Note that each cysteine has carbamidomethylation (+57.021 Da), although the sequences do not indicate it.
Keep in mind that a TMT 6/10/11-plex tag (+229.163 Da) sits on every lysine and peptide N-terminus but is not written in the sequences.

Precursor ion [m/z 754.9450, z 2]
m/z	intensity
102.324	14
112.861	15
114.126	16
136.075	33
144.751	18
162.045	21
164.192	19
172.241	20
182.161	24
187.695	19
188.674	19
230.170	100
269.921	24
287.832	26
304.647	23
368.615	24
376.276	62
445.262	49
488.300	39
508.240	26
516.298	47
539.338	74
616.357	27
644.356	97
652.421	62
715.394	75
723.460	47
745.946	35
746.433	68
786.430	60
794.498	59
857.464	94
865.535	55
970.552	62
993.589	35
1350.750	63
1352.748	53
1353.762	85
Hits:
  TNAQAAALYK (prob. 99%)
Modified residues: only the fixed ones | Chemical formula: C62[13C]8H115N15[15N]2O19 | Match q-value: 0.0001 | From protein: Gelsolin-like domain-containing protein (CAPG, A0ABI7W0S4) | Position in protein: 274-283 | Species: Felis catus
Fragment annotation:
102.324	14	n/a
112.861	15	n/a
114.126	16	n/a
136.075	33	immonium Y
144.751	18	n/a
162.045	21	n/a
164.192	19	n/a
172.241	20	n/a
182.161	24	n/a
187.695	19	n/a
188.674	19	n/a
230.170	100	whole tag
269.921	24	n/a
287.832	26	n/a
304.647	23	n/a
368.615	24	n/a
376.276	62	y1
445.262	49	b2
488.300	39	a3
508.240	26	n/a
516.298	47	b3
539.338	74	y2
616.357	27	a4
644.356	97	b4
652.421	62	y3
715.394	75	b5
723.460	47	y4
745.946	35	precursor-H2O^2
746.433	68	precursor-NH3^2
786.430	60	b6
794.498	59	y5
857.464	94	b7
865.535	55	y6
970.552	62	b8
993.589	35	y7
1350.750	63	n/a
1352.748	53	n/a
1353.762	85	n/a

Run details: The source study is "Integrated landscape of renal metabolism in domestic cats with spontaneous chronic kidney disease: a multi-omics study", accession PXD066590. The sample was sourced from Felis catus. Conditions of this sample: material: kidney medulla. Enzymatic digestion was performed using trypsin. Tandem mass spectra were obtained on Orbitrap Fusion Lumos.